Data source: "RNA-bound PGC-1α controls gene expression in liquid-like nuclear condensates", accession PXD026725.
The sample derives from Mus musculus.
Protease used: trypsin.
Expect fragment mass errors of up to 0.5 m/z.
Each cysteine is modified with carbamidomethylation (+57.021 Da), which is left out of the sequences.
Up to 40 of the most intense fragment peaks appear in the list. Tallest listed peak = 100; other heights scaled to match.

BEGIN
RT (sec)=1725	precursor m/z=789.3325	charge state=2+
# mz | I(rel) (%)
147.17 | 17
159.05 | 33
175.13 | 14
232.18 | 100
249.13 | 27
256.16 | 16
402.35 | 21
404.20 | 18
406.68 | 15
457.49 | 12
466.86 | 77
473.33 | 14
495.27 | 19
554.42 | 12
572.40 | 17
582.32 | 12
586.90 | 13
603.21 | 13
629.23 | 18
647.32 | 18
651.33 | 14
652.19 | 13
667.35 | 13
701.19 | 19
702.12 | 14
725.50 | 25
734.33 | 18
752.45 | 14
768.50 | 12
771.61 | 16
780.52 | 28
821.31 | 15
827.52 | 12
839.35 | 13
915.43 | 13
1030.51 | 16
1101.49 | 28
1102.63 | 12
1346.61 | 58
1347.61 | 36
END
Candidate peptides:
* (+42.01)-SSGWADERGGEGDGR | 90%
Molecular formula: C62H92N22O27; Mass error: +0.1 ppm; Intensity explained: 60%; Observed mass: 1576.650 Da; Residues the ladder does not order: S1-D6, G9-E11, G12-D13
Fragment matches:
159.05,imm W
175.13,y1
232.18,y2
256.16,b3-H2O
402.35,y8²⁺
404.20,y4
466.86,y9²⁺
572.40,y6-H2O
629.23,y7-H2O or b6-NH3
647.32,y7
780.52,precursor-H2O²⁺
915.43,y9-NH3
1030.51,y10-NH3
1101.49,y11-NH3
1102.63,y11-NH3 13C
1346.61,b13
1347.61,b13 13C